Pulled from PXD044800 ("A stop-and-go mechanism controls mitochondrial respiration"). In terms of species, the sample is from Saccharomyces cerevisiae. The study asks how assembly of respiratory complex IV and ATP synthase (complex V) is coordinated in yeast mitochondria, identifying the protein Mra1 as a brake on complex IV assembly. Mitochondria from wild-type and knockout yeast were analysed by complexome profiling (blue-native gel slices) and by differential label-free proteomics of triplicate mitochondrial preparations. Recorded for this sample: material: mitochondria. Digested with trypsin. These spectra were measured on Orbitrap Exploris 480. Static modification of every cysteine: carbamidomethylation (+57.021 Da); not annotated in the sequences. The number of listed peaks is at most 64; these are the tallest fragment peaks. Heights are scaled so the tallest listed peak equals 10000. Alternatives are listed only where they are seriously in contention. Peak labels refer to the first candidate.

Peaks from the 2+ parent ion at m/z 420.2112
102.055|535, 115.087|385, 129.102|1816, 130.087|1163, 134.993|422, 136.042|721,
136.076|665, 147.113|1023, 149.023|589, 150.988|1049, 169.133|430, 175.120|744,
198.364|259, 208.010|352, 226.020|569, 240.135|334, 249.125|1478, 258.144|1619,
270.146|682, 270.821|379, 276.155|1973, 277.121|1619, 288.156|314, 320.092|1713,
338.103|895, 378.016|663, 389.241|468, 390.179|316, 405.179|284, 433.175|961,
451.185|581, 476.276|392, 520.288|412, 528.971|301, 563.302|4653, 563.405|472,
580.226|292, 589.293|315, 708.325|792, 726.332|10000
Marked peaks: 147.113 y1 +K; 276.155 y2 +E; 389.241 y3 +I; 563.302 y5 +SS; 726.332 y6 +M(diox); 277.121 b2 +IM(diox); 451.185 b4 +SS; 129.102 y1-H2O; 130.087 y1-NH3; 258.144 y2-H2O; 708.325 y6-H2O; 433.175 b4-H2O; 249.125 a2; 270.146 SSI-H2O internal; 288.156 SSI internal; 320.092 M(diox)SS-H2O internal; 338.103 M(diox)SS internal; 102.055 immonium E
Putative peptide: IM(diox)SSIEK (0.90)
Chemical formula: C34H62N8O14S
Precursor error: -3.3 ppm
Explained intensity: 76%
Species: Saccharomyces cerevisiae
Measured neutral mass: 838.408 Da
Order not fixed by the main ion series: none